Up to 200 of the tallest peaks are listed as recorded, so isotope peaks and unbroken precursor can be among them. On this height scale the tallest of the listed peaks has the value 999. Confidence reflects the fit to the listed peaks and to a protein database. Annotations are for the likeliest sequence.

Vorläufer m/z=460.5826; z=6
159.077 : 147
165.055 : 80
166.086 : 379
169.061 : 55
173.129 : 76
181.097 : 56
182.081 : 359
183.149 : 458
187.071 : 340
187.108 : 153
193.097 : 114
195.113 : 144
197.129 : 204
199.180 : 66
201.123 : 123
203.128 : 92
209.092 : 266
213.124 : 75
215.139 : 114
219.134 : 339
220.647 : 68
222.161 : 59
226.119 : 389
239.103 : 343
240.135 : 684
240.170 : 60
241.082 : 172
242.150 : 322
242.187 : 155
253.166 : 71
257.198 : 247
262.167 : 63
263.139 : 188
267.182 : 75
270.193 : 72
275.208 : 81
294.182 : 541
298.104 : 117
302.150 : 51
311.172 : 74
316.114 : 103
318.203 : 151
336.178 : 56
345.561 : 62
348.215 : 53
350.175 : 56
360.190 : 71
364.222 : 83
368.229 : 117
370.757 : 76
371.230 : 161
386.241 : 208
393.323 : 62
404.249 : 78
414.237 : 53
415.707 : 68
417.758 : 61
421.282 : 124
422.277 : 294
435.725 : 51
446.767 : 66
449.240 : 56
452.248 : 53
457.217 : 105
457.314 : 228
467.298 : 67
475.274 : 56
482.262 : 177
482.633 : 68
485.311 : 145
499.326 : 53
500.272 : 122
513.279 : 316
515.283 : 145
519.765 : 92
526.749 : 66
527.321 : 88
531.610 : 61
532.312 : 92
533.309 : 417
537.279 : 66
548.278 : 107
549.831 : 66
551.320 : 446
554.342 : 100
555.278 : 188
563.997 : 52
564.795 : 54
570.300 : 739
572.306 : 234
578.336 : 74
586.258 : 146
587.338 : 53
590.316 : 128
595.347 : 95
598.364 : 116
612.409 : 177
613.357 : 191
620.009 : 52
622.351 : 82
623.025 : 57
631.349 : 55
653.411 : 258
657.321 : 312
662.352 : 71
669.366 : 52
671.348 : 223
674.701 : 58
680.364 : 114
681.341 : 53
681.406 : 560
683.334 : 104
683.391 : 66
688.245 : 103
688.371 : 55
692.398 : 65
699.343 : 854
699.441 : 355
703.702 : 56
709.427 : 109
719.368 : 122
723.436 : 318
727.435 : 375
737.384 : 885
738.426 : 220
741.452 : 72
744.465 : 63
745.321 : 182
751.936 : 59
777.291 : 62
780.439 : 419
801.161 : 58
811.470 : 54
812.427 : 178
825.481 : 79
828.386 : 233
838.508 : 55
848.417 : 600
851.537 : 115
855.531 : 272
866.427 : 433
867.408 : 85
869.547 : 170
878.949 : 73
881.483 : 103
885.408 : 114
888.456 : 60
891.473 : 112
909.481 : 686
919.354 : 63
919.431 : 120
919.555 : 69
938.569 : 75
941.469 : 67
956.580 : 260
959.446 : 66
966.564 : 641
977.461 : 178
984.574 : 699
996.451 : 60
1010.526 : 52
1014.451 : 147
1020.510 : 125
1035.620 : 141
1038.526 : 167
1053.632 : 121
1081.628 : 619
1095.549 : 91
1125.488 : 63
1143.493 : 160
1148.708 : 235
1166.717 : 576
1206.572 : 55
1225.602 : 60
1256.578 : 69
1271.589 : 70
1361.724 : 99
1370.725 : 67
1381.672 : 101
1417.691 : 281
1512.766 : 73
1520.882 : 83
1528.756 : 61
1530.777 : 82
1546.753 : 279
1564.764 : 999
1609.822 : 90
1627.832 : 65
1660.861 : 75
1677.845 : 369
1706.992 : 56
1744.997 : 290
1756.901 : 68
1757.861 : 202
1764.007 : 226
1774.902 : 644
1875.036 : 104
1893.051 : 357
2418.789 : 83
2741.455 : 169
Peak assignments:
- y13, 1564.76
- y6, 737.38
- b8, 984.57
- y15, 1774.90
- b8-18, 966.56
- b9, 1081.63
- y7-18, 848.42
- y2, 294.18
- y4, 551.32
- y7, 866.43
- y4-18, 533.31
- b2-18, 226.12
- y1, 166.09
- b6, 727.44
- y14, 1677.85
- b16, 1893.05
- a6, 699.44
- int LRNE, 513.28
- y3, 422.28
- y13-18, 1546.75
- b7, 855.53
- a8, 956.58
- a4, 457.31
- b15, 1764.01
- int EKK, 386.24
- y15-17, 1757.86
- y8-18, 977.46
- int KIE, 371.23
- b4, 485.31
- int EEKK, 515.28
- y6-18, 719.37
- int EIKE, 500.27
- a9, 1053.63
- int EGE-18, 298.10
- int EKK-18, 368.23
- y5, 680.36
- b6-18, 709.43
- int RNEG, 457.22
- b16-18, 1875.04
- int EGE, 316.11
- b9-18^2, 532.31
- y3-17^2, 203.13
- b6^2, 364.22
- y15-18^2, 878.95
- y6-18^2, 360.19
- y5-18, 662.35
- y15-18, 1756.90
- b4-18, 467.30
- y9^2, 526.75
- b17^3, 674.70
- b14, 1706.99
- b7-17, 838.51
- int KKIE, 499.33
Peptide: DKKIEIKEPILRNEGEEGEEKKF
Confidence: confident
Mods: none
Chemical formula: C121H200N32O41
Explained intensity: 40%

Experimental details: Sample origin: Caenorhabditis elegans. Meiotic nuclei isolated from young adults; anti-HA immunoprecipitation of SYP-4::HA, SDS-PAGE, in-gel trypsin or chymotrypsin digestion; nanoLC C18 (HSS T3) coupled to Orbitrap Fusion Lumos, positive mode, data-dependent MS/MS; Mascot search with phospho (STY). Conditions of this sample: strain: syp-4::ha(ie29); gfp::cosa-1(meIs8); genotype: HA-tagged SYP-4, GFP-tagged COSA-1; material: meiotic nuclei from germline; time: young adult (48 hours after L1); medium: peptone-enriched nematode growth medium with E. coli OP50; treatment: bait: anti-HA antibody (SYP-4::HA); extract: anti-HA immunoprecipitation, in-gel digestion. Proteins were cut into peptides with chymotrypsin.